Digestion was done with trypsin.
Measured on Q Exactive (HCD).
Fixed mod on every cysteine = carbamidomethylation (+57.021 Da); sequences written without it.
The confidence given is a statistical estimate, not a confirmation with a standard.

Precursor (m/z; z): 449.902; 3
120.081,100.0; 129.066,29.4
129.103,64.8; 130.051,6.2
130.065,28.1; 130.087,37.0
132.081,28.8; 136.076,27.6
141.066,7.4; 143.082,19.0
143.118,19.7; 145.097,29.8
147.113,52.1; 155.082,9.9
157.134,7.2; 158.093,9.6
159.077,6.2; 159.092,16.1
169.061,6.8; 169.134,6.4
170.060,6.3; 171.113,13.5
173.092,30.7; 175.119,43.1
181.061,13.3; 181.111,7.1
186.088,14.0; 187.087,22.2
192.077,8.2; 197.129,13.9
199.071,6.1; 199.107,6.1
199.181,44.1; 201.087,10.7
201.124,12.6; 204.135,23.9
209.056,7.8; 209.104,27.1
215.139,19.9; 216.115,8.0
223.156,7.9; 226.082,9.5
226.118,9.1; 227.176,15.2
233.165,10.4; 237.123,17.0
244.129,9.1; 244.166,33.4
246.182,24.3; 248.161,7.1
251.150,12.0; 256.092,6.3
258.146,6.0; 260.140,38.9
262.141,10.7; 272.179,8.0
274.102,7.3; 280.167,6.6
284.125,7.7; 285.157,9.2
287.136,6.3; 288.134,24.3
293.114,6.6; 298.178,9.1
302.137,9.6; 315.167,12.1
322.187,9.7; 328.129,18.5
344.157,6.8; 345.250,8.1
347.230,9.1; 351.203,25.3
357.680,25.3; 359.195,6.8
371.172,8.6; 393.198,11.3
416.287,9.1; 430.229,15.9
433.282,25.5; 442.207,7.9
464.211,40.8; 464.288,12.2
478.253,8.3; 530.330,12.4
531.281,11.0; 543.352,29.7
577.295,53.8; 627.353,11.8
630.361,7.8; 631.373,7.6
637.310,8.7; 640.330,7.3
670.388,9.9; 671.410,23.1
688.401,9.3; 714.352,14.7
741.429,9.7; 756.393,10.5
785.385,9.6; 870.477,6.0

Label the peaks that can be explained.
y1 (147.113), y2 (246.182), y3 (345.250), y4 (416.287), y5 (530.330), y6 (631.373), y7 (688.401), b2 (288.134), y1-H2O (129.103), y1-NH3 (130.087), y7-H2O (670.388), y8-H2O (741.429), y9-H2O (870.477), b3-H2O (371.172), b4-H2O (442.207), a2 (260.140), imm(W) (159.092)

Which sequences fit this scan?
TWTAEAGTNAVVK
Match confidence: 0.99
Lower-ranked matches: none found

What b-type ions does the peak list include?
b2.